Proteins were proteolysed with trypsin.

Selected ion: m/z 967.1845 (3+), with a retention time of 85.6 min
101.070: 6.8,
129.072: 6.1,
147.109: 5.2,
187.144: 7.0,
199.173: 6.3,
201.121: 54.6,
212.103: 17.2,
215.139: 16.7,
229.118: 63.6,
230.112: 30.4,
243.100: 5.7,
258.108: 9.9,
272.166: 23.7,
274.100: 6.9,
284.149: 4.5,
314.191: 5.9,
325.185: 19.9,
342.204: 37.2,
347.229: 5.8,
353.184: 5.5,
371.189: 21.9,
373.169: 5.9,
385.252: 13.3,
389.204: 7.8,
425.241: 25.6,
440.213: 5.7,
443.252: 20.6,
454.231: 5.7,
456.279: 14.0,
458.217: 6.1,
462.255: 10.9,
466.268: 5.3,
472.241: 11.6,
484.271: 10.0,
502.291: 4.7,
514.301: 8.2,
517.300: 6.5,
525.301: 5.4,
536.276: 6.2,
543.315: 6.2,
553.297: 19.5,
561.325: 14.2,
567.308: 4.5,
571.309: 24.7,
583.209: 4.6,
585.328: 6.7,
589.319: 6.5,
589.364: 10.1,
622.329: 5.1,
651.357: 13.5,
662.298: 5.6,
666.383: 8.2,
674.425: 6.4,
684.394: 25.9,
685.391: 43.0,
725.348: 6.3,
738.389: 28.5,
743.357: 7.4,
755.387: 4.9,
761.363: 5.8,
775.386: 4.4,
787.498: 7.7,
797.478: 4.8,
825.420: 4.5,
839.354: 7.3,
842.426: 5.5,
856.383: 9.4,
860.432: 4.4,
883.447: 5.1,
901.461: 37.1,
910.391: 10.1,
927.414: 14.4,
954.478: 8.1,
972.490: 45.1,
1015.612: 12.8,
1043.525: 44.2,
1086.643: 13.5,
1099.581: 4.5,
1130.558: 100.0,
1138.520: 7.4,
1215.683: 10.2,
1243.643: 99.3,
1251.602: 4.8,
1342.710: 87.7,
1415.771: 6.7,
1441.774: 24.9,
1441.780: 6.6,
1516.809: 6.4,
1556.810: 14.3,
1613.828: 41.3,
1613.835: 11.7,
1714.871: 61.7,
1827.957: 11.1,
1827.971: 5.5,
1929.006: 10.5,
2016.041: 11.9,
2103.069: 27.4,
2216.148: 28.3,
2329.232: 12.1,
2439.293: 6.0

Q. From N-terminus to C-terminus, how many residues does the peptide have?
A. The peptide is 27 residues long.

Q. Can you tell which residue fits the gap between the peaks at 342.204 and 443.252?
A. Subtraction gives 101.048, which matches the residue mass of threonine (T) (101.048).

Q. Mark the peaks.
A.
mz,ion
101.07,Q immonium
187.14,internal IT-CO
201.12,a2
212.10,internal TQ-H2O
215.14,internal IT
229.12,b2
230.11,internal TQ
342.20,b3
373.17,internal TGDV
385.25,y3
389.20,internal ISST
425.24,b4-H2O
443.25,b4
456.28,internal IITQ
514.30,y4
543.32,a5
553.30,b5-H2O
571.31,b5
622.33,y11 2+
651.36,y5
666.38,b6-H2O
684.39,b6
738.39,y6
797.48,b7
883.45,y7-H2O
901.46,y7
954.48,y8-H2O
972.49,y8
1043.53,y9
1099.58,y21-H2O 2+
1130.56,y10
1243.64,y11
1342.71,y12
1441.78,y13
1556.81,y14
1613.83,y15
1714.87,y16
1827.96,y17
1929.01,y18
2016.04,y19
2103.07,y20
2216.15,y21
2329.23,y22
2439.29,y23-H2O

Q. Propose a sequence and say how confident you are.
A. DIITQIISSTITGDVVLSAAYSHELPR (almost certain, 99%)

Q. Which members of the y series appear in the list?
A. y3, y4, y5, y6, y7, y8, y9, y10, y11, y12, y13, y14, y15, y16, y17, y18, y19, y20, y21 and y22.

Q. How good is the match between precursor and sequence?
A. The theoretical m/z is 967.1852, which gives an error of -0.8 ppm.

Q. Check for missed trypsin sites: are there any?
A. None present.

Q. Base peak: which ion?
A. The peak at m/z 1130.558 is assigned to y10, which represents the last 10 residues (SAAYSHELPR), charge 1+.